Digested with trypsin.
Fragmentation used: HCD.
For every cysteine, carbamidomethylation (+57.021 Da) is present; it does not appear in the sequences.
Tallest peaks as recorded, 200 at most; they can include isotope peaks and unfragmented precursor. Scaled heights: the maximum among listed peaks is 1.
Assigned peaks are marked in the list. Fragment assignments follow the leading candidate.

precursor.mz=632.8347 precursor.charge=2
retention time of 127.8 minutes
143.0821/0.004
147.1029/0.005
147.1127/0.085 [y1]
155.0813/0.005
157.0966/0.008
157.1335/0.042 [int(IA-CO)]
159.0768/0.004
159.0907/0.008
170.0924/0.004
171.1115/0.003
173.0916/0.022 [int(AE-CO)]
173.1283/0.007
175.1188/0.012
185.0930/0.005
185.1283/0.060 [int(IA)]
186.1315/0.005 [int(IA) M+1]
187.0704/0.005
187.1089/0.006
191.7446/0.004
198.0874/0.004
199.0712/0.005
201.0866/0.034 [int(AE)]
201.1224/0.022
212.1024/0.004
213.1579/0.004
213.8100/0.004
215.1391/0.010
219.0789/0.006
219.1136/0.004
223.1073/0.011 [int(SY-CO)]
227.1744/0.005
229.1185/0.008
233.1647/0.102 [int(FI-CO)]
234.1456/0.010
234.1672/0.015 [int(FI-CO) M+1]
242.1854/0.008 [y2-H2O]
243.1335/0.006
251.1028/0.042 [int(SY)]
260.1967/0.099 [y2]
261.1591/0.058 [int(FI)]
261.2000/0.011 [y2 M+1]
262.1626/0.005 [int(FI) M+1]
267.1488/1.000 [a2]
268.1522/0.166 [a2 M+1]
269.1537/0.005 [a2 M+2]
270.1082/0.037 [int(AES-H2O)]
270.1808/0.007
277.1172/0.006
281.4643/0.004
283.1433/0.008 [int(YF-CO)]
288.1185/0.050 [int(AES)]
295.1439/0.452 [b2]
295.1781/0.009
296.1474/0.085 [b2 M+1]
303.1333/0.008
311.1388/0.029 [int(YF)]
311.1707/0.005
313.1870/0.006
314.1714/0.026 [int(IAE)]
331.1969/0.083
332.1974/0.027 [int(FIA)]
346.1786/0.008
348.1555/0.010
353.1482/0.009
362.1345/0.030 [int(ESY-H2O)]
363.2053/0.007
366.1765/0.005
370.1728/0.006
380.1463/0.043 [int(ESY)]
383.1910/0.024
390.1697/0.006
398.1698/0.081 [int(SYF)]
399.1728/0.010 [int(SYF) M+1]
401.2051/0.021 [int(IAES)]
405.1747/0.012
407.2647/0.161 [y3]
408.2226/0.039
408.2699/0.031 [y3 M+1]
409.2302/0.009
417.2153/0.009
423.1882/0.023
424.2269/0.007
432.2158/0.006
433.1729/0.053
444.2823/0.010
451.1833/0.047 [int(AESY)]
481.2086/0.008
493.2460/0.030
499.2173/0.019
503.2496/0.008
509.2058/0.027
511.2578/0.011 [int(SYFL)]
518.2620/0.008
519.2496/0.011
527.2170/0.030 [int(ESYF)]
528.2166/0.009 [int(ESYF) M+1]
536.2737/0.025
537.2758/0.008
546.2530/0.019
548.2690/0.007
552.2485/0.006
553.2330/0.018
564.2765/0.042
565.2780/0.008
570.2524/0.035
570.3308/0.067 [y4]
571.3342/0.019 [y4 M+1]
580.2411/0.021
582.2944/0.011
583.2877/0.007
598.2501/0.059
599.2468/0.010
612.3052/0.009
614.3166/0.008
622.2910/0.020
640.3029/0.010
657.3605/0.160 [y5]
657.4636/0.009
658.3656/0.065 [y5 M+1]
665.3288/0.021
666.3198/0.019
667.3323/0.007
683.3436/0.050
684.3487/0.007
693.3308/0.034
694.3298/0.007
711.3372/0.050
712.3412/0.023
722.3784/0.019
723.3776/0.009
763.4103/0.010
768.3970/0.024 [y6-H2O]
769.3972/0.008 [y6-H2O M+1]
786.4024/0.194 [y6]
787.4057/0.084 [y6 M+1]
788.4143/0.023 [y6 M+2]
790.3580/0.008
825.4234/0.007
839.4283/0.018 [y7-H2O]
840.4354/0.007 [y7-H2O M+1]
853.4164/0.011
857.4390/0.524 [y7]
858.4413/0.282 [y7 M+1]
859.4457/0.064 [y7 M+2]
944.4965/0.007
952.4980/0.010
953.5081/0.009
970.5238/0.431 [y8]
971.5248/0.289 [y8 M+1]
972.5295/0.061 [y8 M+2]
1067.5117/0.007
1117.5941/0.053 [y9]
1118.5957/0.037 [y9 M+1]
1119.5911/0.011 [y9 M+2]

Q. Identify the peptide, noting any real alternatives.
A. FFIAESYFLK
Probability correct: 99%
Other possibilities: nothing close
Another precursor seems to contribute: GVLETAM[+15.9949]LDVMYDIPSK, 3+, precursor 633.32. Ions: b2 157.0966, y2 234.1456, b3 270.1808, y3 331.1969, y4 444.2823, y7 853.4164, y9 1067.5117